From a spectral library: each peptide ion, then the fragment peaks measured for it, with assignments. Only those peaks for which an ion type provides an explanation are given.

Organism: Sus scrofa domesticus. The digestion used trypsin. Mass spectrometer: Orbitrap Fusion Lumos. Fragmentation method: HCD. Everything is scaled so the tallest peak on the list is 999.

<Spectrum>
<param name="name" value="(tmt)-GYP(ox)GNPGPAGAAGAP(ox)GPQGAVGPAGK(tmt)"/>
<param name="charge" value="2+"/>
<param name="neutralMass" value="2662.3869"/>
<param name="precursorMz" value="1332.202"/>
<x>155.081 171.076 226.118 230.170 259.196 283.140 285.119 285.155 287.191 297.155 323.171 354.177 368.192 376.276 380.193 382.172 396.188 422.261 433.298 448.182 450.255 451.230 453.209 524.247 563.304 601.388 620.325 658.409 706.373 734.367 757.477 828.514 831.417 871.414 885.536 888.440 1110.650 1113.552 1167.669 1280.713</x>
<relInt>95 77 260 797 139 149 105 127 484 108 155 164 102 269 212 60 198 791 345 61 768 173 115 200 84 485 235 999 284 863 264 123 64 76 177 154 77 83 70 207</relInt>
<annotation>"int PG" "int P(ox)G" "int PQ" "tag ion" "a1" "int GPQ" "int P(ox)GN" "int GAVG" "b1" "int PAGA" "int PGPA" "int PQGA" "int PAGAA" "y1" "int PGPAG" "int P(ox)GNP" "int P(ox)GPQ" "a2" "y2" "int YP(ox)GN" "b2" "int PGPAGA" "int P(ox)GPQG" "int P(ox)GPQGA" "b3" "y4" "b4" "y5" "a5" "b5" "y6" "y7" "b6" "b7-NH3" "y8" "b7" "y10" "b10" "y11" "y12"</annotation>
</Spectrum>
Estimated confidence: probable, 90%

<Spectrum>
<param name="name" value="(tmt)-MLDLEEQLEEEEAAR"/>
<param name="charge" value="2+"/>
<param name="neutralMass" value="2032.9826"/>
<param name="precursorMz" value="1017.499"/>
<x>158.092 175.119 201.087 201.123 215.138 229.118 229.129 230.170 231.097 240.097 241.081 243.134 246.156 258.108 259.092 317.193 333.215 354.165 358.160 361.211 369.140 370.124 372.176 387.151 388.135 446.235 446.300 474.294 487.203 575.278 589.321 702.405 704.319 803.452 831.448 946.444 960.490 1060.552 1088.545 1445.671</x>
<relInt>130 375 48 59 44 48 90 999 53 99 187 139 67 56 154 148 243 56 55 308 57 68 44 51 37 133 61 121 38 113 573 161 115 44 240 42 136 42 91 48</relInt>
<annotation>"y1-NH3" "y1" "int EA" "int LD-CO" "int LE-CO" "int LD" "y2-NH3" "tag ion" "int EE-CO" "int EQ-H2O" "int EE-H2O" "int LE" "y2" "int EQ" "int EE" "y3" "a1" "int LEE-H2O" "int DLE" "b1" "int EEQ-H2O" "int EEE-H2O" "int LEE" "int EEQ" "int EEE" "y4" "a2" "b2" "int DLEE" "y5" "b3" "b4" "y6" "a5" "b5" "y8" "b6" "a7" "b7" "y12"</annotation>
</Spectrum>
Estimated confidence: secure, 99%